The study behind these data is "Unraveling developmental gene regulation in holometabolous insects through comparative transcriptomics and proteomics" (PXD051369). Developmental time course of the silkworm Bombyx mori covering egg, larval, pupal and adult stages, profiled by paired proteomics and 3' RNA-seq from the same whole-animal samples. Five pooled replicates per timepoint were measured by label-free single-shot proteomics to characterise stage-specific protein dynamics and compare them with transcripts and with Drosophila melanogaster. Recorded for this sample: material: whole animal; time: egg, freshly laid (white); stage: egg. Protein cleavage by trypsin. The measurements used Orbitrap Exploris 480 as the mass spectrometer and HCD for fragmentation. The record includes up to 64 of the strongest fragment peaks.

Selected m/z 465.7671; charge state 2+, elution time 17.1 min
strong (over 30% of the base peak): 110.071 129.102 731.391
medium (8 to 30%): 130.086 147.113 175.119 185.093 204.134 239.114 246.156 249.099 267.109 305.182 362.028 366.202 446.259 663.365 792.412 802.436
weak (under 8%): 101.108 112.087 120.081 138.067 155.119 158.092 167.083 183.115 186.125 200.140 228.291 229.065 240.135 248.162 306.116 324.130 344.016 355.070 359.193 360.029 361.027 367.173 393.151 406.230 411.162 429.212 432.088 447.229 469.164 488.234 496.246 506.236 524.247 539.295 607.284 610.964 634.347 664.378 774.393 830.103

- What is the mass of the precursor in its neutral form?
  Computed: 929.520 Da. Method: (m/z − 1.00728) × 2.

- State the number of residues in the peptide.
  9 residues in total.

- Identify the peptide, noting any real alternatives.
  - KAPSTPTTK - almost certain, 99%

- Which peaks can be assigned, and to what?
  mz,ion
101.108,a1
129.102,y1-18
130.086,y1-17
147.113,y1
183.115,b2-17
200.140,b2
248.162,y2
366.202,y7^2+
446.259,y4
634.347,y6
731.391,y7
802.436,y8
Looks chimeric with: HEGSLTTGK, 2+, precursor 465.24. Ions: y2 204.134, b2 267.109, y3 305.182, b3 324.130, y4 406.230, b4 411.162, b5 524.247, y7 663.365, y8 792.412